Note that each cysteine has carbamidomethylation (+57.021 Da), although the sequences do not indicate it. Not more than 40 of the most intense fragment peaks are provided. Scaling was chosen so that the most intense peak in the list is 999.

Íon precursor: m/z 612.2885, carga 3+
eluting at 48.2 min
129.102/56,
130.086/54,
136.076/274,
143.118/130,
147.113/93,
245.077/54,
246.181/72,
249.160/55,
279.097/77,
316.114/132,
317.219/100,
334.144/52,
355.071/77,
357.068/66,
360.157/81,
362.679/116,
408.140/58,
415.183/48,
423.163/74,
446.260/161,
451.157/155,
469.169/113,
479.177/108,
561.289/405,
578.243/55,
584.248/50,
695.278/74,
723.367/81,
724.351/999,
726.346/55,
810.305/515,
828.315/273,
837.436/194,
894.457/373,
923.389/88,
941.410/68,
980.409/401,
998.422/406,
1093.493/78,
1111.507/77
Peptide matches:
  EDSHPFDLGLYN[Deamidated]EAVK - almost certain
Mods: deamidation on N12; Monoisotopic mass: 1833.8421 Da; Intensity explained: 89%; Source protein: Replication protein A 14 kDa subunit (RPA3, P35244); Protein positions: 89-104; Measured neutral mass: 1833.844 Da
Peak annotations:
129.102/56 y1-H2O,
130.086/54 y1-NH3,
136.076/274 Y immonium,
143.118/130 ?,
147.113/93 y1,
245.077/54 b2,
246.181/72 y2,
249.160/55 ?,
279.097/77 internal YN[Deamidated],
316.114/132 internal N[Deamidated]EA,
317.219/100 y3,
334.144/52 ?,
355.071/77 ?,
357.068/66 ?,
360.157/81 internal PFD,
362.679/116 y6 2+,
408.140/58 internal YN[Deamidated]E,
415.183/48 internal N[Deamidated]EAV,
423.163/74 ?,
446.260/161 y4,
451.157/155 b4-H2O,
469.169/113 b4,
479.177/108 internal YN[Deamidated]EA,
561.289/405 y5,
578.243/55 ?,
584.248/50 ?,
695.278/74 b6-H2O,
723.367/81 ?,
724.351/999 y6,
726.346/55 ?,
810.305/515 b7-H2O,
828.315/273 b7,
837.436/194 y7,
894.457/373 y8,
923.389/88 b8-H2O,
941.410/68 b8,
980.409/401 b9-H2O,
998.422/406 b9,
1093.493/78 b10-H2O,
1111.507/77 b10

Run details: This sample is of Homo sapiens origin. The protease here was trypsin. Spectra were acquired by HCD fragmentation.